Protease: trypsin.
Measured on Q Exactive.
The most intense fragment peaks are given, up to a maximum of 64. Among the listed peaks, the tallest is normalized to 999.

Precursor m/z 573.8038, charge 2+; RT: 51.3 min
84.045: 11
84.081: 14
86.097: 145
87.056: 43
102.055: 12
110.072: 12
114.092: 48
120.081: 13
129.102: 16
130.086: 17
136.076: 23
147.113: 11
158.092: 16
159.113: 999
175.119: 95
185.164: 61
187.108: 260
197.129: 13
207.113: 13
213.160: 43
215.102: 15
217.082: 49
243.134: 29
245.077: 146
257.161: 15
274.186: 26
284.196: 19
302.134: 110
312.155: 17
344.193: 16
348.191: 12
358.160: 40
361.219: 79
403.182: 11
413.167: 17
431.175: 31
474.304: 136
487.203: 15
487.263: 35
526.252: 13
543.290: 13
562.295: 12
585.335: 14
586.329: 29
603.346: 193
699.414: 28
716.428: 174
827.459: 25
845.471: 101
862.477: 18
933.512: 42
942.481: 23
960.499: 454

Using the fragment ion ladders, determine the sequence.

The 2+ precursor ion, m/z 573.8038, has neutral mass 1145.593 Da.

For the y series, read from the C-terminus and start from water plus a proton (19.018):
y1 175.119: +156.101 = R
y2 274.186: +99.067 = V
y3 361.219: +87.033 = S
y4 474.304: +113.085 = L/I
y5 603.346: +129.042 = E
y6 716.428: +113.082 = L/I
y7 845.471: +129.043 = E
y8 960.499: +115.028 = D
Beyond the last y ion, up to the whole peptide (MH+): 186.10 = tentatively S + V, order unknown

Start at 1.007 (a proton) and follow the b series from the N-terminus:
b2 187.108: +186.101 = tentatively S + V, order unknown
b3 302.134: +115.026 = D
b4 431.175: +129.041 = E

So far the sequence reads {186.101}DELELSVR, with masses in place of the unread parts. I and L are not distinguished.

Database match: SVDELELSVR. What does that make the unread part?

186.101 = SV (calculated 186.100)
Its calculated mass is 1145.593 Da, and the precursor gives 1145.593.

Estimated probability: 99%
Ions assigned: 159.113 -> a2, 960.499 -> y8, 187.108 -> b2, 603.346 -> y5, 716.428 -> y6, 245.077 -> internal DE, 86.097 -> imm. L/I, 474.304 -> y4, 302.134 -> b3, 845.471 -> y7, 175.119 -> y1, 361.219 -> y3, 217.082 -> internal DE-CO, 358.160 -> internal DEL, 431.175 -> b4, 243.134 -> internal EL, 274.186 -> y2, 827.459 -> y7-H2O, 942.481 -> y8-H2O, 413.167 -> b4-H2O, 344.193 -> y3-NH3, 158.092 -> y1-NH3, 215.102 -> internal VD, 257.161 -> y2-NH3, 487.203 -> internal DELE, 585.335 -> y5-H2O, 526.252 -> b5-H2O, 102.055 -> imm. E, 403.182 -> a4, 84.045 -> imm. E-H2O